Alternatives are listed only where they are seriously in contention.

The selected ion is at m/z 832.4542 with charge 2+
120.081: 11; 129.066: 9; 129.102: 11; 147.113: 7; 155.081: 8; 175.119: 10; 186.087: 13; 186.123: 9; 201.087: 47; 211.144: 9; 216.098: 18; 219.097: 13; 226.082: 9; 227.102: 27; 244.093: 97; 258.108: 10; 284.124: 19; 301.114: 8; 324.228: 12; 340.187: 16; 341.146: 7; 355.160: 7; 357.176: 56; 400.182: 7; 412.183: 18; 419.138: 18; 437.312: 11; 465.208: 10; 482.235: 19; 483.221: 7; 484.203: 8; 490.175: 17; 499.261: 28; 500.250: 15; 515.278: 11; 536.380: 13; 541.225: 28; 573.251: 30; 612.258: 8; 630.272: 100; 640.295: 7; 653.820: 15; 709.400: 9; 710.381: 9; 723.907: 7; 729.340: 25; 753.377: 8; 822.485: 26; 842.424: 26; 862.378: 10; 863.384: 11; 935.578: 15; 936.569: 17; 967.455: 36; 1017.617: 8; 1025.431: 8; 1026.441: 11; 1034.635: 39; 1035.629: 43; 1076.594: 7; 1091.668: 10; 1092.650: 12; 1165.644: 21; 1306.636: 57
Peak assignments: [(186.123, "b2+"), (201.087, "y2-H2O+"), (219.097, "y2+"), (258.108, "EGA internal"), (284.124, "GPE internal"), (324.228, "PLL internal"), (341.146, "GPEG internal"), (355.160, "PEGA internal"), (437.312, "PLLL internal"), (482.235, "b5-NH3+"), (484.203, "PEGAE internal"), (499.261, "b5+"), (536.380, "PLLLV internal"), (573.251, "y6+"), (612.258, "y7-H2O+"), (630.272, "y7+"), (709.400, "b7+"), (729.340, "y8+"), (822.485, "b8+"), (842.424, "y9+"), (1017.617, "b10-NH3+"), (1034.635, "b10+"), (1165.644, "y12+")]
Candidate: GKNAQPLLLVGPEGAEA
ID confidence: firm
Theoretical neutral mass: 1662.8941 Da | Error: -0.1 ppm | Explained intensity: 40% | Cleavages seen: 8 of 16 | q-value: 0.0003 | Taxon: Homo sapiens

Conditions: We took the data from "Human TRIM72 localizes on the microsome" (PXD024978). The sample was obtained from Homo sapiens. Recorded for this sample: strain: HEK293T; material: TRIM72-bound microvesicle fraction (size exclusion chromatography); genotype: overexpression of 2xStrep-tagged human TRIM72; time: 48 h after transfection; extract: streptactin affinity purification and size exclusion fraction, FASP digest. Proteins were proteolysed with trypsin. Mass spectrometer: Q Exactive. Fragmentation method: HCD.